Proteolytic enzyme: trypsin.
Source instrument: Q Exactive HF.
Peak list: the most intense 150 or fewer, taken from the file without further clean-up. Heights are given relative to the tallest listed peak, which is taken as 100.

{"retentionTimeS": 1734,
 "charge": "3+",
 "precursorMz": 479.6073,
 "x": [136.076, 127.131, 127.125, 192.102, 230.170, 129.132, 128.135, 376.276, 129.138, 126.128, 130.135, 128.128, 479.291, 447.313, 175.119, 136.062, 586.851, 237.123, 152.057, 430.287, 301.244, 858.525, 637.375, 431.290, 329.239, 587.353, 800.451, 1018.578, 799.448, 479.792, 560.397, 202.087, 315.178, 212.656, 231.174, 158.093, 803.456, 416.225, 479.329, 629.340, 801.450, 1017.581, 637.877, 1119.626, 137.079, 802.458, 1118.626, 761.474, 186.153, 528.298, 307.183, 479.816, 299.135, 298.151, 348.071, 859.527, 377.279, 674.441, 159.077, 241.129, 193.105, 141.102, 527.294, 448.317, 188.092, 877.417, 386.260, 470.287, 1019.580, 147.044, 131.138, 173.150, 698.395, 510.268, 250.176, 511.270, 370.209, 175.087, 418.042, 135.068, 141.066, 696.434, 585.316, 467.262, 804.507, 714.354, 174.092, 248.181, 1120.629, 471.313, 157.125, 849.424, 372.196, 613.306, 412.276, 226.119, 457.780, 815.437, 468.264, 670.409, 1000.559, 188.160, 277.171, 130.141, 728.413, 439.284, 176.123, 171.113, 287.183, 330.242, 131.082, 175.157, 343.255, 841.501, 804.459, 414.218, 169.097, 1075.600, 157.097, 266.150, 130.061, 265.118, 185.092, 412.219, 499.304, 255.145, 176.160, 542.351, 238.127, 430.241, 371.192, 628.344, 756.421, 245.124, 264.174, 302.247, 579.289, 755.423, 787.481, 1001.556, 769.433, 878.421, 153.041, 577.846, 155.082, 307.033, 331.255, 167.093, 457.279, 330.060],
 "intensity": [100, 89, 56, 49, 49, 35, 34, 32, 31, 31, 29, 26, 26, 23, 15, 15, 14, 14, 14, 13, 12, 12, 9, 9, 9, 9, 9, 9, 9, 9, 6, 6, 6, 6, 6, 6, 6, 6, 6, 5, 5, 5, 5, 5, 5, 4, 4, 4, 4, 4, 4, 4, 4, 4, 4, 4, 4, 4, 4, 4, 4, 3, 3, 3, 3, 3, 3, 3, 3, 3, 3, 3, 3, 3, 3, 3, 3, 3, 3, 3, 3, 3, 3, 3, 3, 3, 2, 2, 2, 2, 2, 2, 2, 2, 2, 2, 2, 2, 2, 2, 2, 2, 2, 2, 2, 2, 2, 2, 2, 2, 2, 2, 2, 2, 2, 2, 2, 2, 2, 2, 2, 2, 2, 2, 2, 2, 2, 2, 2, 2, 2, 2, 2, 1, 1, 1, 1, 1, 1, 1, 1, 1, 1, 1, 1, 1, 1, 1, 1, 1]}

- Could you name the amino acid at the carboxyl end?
  Lysine (K).

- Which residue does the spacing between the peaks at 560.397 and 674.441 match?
  Measured gap 114.044 versus residue mass 114.043: a match to asparagine (N).

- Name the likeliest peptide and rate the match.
  1) YTGTRPSNLAK(tmt): 0.99

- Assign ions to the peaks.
  126.128 [reporter], 127.125 [reporter], 127.131 [reporter], 128.128 [reporter], 128.135 [reporter], 129.132 [reporter], 129.138 [reporter], 130.135 [reporter], 130.141 [reporter], 131.138 [reporter], 136.076 [imm. Y], 137.079 [imm. Y M+1], 230.170 [intact tag], 231.174 [intact tag M+1], 237.123 [a2], 238.127 [a2 M+1], 265.118 [b2], 299.135 [PSN internal], 315.178 [GTR internal], 376.276 [y1], 377.279 [y1 M+1], 412.219 [PSNL internal], 416.225 [TGTR internal], 430.287 [y2-17], 447.313 [y2], 448.317 [y2 M+1], 499.304 [y7-17(2+)], 560.397 [y3], 577.846 [y9-18(2+)], 579.289 [b5], 586.851 [y9(2+)], 587.353 [y9(2+) M+1], 637.375 [y10(2+)], 637.877 [y10(2+) M+1], 674.441 [y4], 761.474 [y5], 841.501 [y6-17], 849.424 [a8], 858.525 [y6], 859.527 [y6 M+1], 877.417 [b8], 878.421 [b8 M+1]

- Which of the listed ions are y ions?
  y1, y2, y3, y4, y5, y6, y9 and y10.